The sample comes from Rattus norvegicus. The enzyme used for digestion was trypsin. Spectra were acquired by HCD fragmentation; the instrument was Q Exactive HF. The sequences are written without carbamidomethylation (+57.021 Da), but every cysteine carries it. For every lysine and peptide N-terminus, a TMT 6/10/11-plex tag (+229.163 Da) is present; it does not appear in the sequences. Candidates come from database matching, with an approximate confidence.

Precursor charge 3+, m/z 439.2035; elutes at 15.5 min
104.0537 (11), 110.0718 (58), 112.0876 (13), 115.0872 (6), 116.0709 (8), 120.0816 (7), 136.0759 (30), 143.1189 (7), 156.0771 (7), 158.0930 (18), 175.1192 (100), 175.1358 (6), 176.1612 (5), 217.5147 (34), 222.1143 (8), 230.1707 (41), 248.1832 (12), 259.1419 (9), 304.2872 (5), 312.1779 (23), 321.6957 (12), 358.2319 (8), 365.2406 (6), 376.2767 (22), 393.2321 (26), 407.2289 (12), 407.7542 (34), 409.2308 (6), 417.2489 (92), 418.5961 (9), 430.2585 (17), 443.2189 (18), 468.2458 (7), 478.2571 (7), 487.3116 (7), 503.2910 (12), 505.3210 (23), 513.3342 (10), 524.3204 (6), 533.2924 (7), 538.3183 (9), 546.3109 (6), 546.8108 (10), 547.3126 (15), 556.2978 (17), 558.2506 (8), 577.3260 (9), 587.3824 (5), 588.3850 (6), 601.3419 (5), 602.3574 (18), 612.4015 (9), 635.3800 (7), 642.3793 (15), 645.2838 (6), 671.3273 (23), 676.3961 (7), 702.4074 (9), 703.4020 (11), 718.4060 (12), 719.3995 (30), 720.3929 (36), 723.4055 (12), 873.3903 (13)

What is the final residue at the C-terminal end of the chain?
The residue is arginine (R).

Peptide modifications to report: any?
Yes, the peptide has deamidation on N3.

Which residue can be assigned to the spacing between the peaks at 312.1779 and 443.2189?
A residue mass of 131.0405, that of methionine (M), matches the observed gap of 131.0410.

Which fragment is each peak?
M immonium (104.0537) | H immonium (110.0718) | R-NH3 immonium (112.0876) | Y immonium (136.0759) | y1-NH3 (158.0930) | y1 (175.1192) | y3²⁺ (222.1143) | tag ion (230.1707) | y2 (312.1779) | a1 (365.2406) | b1 (393.2321) | y3 (443.2189) | b2 (556.2978) | y4 (558.2506) | y5 (645.2838) | b3 (671.3273) | b5 (873.3903)

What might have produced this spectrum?
YYN[Deamidated]SDMHR
Probability: 99%